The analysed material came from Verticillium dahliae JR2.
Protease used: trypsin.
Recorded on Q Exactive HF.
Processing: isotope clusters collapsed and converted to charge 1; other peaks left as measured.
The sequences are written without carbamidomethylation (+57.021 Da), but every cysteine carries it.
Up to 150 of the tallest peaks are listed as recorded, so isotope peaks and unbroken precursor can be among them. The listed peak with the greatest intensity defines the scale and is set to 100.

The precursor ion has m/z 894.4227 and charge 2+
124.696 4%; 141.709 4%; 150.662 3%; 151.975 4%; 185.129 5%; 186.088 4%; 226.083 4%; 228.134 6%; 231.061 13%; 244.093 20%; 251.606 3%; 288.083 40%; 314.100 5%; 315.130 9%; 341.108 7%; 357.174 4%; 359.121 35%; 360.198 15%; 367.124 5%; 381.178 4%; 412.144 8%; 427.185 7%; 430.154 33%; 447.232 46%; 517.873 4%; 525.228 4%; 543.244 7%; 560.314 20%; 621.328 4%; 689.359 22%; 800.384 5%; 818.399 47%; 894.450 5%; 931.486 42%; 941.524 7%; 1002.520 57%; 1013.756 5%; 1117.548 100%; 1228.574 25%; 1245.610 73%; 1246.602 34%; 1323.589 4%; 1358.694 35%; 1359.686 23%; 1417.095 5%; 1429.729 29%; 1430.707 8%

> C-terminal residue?
Arginine, i.e. R.

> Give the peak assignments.
360.20 [y3+]; 447.23 [y4+]; 560.31 [y5+]; 689.36 [y6+]; 818.40 [y7+]; 931.49 [y8+]; 1002.52 [y9+]; 1117.55 [y10+]; 1245.61 [y11+]; 1358.69 [y12+]; 1429.73 [y13+]; 231.06 [b2+]; 288.08 [b3+]; 359.12 [b4+]; 430.15 [b5+]; 543.24 [b6+]; 800.38 [y7-H2O+]; 1228.57 [y11-NH3+]; 341.11 [b4-H2O+]; 412.14 [b5-H2O+]; 525.23 [b6-H2O+]; 185.13 [internal AL]; 186.09 [internal GQ]; 244.09 [internal QD]; 315.13 [internal QDA]; 357.17 [internal LQD]; 1359.69 [y12+ isotope]

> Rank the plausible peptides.
DDGAALQDALEEISGQR
Estimated confidence: high, 99%
Alternatives: none found